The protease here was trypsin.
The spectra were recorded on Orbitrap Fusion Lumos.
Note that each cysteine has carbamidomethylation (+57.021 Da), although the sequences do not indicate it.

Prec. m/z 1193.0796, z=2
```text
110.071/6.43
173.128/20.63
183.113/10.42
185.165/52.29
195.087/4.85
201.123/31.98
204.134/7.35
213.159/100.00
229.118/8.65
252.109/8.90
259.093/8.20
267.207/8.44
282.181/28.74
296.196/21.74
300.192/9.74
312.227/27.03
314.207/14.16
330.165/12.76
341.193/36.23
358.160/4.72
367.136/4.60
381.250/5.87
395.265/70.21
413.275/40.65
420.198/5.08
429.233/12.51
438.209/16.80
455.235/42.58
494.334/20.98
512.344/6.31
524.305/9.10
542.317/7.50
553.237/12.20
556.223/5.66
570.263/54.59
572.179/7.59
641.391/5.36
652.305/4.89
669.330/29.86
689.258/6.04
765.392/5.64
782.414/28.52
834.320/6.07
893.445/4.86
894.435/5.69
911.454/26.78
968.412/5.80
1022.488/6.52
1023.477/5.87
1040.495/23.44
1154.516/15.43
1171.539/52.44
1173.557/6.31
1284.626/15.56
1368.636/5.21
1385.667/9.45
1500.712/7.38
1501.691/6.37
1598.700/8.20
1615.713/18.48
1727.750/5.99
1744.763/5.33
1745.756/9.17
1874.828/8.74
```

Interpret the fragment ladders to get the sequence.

The precursor has m/z 1193.0796 and charge 2+, which gives a neutral mass of 2384.145 Da.

y-ion ladder, read starting at the C-terminus, from H2O plus a proton (19.018):
y2 204.134: +185.116 = a gap (could be G + K, in either order)
y3 341.193: +137.059 = H
y4 455.235: +114.042 = N
y5 570.263: +115.028 = D
y6 669.330: +99.067 = V
y7 782.414: +113.084 = L/I
y8 911.454: +129.040 = E
y9 1040.495: +129.041 = E
y10 1171.539: +131.044 = M
y11 1284.626: +113.087 = L/I
y12 1385.667: +101.041 = T
y14 1615.713: +230.046 = maybe D + D
y15 1744.763: +129.050 = E
From the last y ion to the intact peptide (MH+): 640.39 = residues not identified by this step

b series, N-terminal end first, starting from the mass of a proton (1.007):
b2 213.159: +212.152 = a gap (could be L/I + V, in either order)
b3 312.227: +99.068 = V
b4 413.275: +101.048 = T
b5 512.344: +99.069 = V
b6 641.391: +129.047 = E

Partial sequence: <gap 212.152>VTVEE<gap 230.046>TLMEELVDNH<gap 185.116>. Each L may be isoleucine.

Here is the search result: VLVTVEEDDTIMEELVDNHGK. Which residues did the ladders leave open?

The gap of 212.152 is VL, calculated 212.152.
The gap of 230.046 is DD, calculated 230.054.
The gap of 185.116 is GK, calculated 185.116.
Calculated mass 2384.142 Da; observed 2384.145 Da.

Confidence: firm, 99%
Fragment annotation: 110.071 immonium H | 173.128 internal-VT-28 | 183.113 internal-VT-18 | 185.165 a2 | 195.087 internal-HG | 201.123 internal-VT | 204.134 y2 | 213.159 b2 | 229.118 internal-VE | 252.109 internal-NH | 259.093 internal-EE | 282.181 internal-VTV-18 | 296.196 internal-LVT-18 | 300.192 internal-VTV | 312.227 b3 | 314.207 internal-LVT | 330.165 internal-TVE | 341.193 y3 | 358.160 internal-VEE | 367.136 internal-DNH | 395.265 b4-18 | 413.275 b4 | 429.233 internal-VTVE | 438.209 y4-17 | 455.235 y4 | 494.334 b5-18 | 512.344 b5 | 553.237 y5-17 | 570.263 y5 | 641.391 b6 | 652.305 y6-17 | 669.330 y6 | 765.392 y7-17 | 782.414 y7 | 893.445 y8-18 | 894.435 y8-17 | 911.454 y8 | 1022.488 y9-18 | 1023.477 y9-17 | 1040.495 y9 | 1154.516 y10-17 | 1171.539 y10 | 1284.626 y11 | 1368.636 y12-17 | 1385.667 y12 | 1598.700 y14-17 | 1615.713 y14 | 1727.750 y15-17 | 1744.763 y15 | 1745.756 y15 iso1